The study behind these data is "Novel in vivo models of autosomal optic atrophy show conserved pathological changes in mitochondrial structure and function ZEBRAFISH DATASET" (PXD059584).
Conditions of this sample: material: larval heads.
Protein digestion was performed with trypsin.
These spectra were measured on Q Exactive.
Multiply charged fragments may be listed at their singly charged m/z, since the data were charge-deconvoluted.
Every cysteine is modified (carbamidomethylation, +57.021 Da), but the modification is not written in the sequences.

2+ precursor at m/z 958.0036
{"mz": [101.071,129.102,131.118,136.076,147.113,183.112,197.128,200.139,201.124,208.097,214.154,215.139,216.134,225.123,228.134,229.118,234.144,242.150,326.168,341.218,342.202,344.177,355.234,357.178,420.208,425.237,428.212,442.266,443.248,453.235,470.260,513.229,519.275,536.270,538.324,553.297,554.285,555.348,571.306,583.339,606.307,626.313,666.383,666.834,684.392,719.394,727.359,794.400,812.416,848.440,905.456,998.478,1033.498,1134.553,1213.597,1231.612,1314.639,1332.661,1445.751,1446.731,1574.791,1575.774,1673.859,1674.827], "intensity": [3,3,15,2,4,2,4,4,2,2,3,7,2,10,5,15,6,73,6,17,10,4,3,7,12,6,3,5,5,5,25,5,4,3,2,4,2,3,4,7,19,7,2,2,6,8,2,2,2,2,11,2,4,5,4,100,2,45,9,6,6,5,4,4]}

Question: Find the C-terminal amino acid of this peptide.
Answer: Lysine, written K.

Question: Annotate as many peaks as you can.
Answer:
147.113,y1 +K
234.144,y2 +S
420.208,y4 +GE
519.275,y5 +V
606.307,y6 +S
719.394,y7 +I
848.440,y8 +E
905.456,y9 +G
453.235,y9 2+
1134.553,y11 +TQ
1231.612,y12 +P
1332.661,y13 +T
666.834,y13 2+
1445.751,y14 +I
1574.791,y15 +E
1673.859,y16 +V
242.150,b2 +LQ
341.218,b3 +V
470.260,b4 +E
583.339,b5 +I
684.392,b6 +T
129.102,y1-H2O
216.134,y2-H2O
1213.597,y12-H2O
1314.639,y13-H2O
225.123,b2-NH3
666.383,b6-H2O
214.154,a2
442.266,a4
555.348,a5
183.112,int IS-H2O
197.128,int IT-H2O
200.139,int QV-CO
201.124,int IS
215.139,int IT
228.134,int QV
229.118,int VE
342.202,int VEI
357.178,int QVE
428.212,int TPTQ
443.248,int VEIT
513.229,int PTQGE
626.313,int PTQGEI
101.071,immonium Q

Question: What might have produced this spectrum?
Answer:
- LQVEITPTQGEISVGESK	99%

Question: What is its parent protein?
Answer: Neural cell adhesion molecule 1a isoform X1 (ncam1a, A0AB32TEP5), residues 20 to 37.

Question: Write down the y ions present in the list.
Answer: y1, y2, y4, y5, y6, y7, y8, y9, y11, y12, y13, y14, y15 and y16.